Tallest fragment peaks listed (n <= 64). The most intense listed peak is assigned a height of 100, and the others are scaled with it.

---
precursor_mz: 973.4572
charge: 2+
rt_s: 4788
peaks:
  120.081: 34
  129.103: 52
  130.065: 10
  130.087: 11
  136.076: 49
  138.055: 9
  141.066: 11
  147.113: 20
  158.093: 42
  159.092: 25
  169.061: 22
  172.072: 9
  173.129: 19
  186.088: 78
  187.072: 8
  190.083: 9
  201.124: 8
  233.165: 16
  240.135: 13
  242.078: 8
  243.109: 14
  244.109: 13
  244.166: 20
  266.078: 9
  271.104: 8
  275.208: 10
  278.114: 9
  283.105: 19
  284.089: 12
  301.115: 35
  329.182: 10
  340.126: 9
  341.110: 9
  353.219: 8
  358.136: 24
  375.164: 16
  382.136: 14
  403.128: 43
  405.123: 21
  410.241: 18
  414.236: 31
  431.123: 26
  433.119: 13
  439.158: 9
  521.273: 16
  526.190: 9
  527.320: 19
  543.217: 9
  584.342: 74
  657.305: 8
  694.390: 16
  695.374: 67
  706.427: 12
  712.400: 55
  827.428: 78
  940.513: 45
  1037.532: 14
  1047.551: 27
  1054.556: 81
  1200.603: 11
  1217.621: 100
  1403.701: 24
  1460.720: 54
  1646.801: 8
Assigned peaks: 147.113 = y1 | 414.236 = y4 | 527.320 = y5 | 584.342 = y6 | 712.400 = y7 | 827.428 = y8 | 940.513 = y9 | 1054.556 = y10 | 1217.621 = y11 | 1403.701 = y12 | 1460.720 = y13 | 186.088 = b2 | 301.115 = b3 | 358.136 = b4 | 543.217 = b6 | 129.103 = y1-H2O | 130.087 = y1-NH3 | 695.374 = y7-NH3 | 1037.532 = y10-NH3 | 1200.603 = y11-NH3 | 169.061 = b2-NH3 | 283.105 = b3-H2O | 284.089 = b3-NH3 | 340.126 = b4-H2O | 341.110 = b4-NH3 | 526.190 = b6-NH3 | 158.093 = a2 | 187.072 = AD internal | 243.109 = GQG internal | 244.109 = GW internal | 278.114 = YN internal | 136.076 = immonium Y | 159.092 = immonium W
Peptide: NADGQGWYNLDQGLN[Ammonia-loss]GIK (70%) or something else (30%)

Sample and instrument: Digestion protease: trypsin. The peptide ions were fragmented by HCD; the mass spectrometer was Orbitrap Fusion Lumos.